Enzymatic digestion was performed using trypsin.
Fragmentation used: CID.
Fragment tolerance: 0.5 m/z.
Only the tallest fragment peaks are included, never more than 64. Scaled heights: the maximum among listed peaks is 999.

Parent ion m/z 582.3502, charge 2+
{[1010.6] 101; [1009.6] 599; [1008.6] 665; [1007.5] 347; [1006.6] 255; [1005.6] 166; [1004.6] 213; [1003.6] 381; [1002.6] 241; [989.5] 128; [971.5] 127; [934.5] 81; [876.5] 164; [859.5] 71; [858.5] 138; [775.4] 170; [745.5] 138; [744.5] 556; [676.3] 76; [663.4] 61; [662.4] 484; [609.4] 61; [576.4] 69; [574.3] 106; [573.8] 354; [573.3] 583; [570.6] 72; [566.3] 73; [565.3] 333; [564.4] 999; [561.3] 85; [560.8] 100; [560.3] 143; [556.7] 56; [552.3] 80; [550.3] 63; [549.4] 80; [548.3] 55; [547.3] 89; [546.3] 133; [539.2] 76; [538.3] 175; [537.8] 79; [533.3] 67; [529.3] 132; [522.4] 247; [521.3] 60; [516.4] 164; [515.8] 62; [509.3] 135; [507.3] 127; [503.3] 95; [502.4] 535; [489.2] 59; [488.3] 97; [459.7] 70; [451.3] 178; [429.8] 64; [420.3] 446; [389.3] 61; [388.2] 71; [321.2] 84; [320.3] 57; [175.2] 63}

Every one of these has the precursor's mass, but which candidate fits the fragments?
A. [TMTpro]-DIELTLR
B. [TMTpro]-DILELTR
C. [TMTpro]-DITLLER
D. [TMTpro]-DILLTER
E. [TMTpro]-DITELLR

Option A. The number of matched b and y ions is 10 for A, 7 for B, 5 for C, 5 for D and 6 for E.

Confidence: near certain
Marked peaks: {"y1": 175.2, "y3": 389.3, "b1": 420.3, "y4": 502.4, "y4 M+1": 503.3, "b2": 533.3, "precursor-H2O^2": 573.3, "b3": 662.4, "b3 M+1": 663.4, "y6": 744.5, "y6 M+1": 745.5, "b4": 775.4, "b5-H2O": 858.5, "b5-H2O M+1": 859.5, "b5": 876.5, "b6-H2O": 971.5, "b6": 989.5}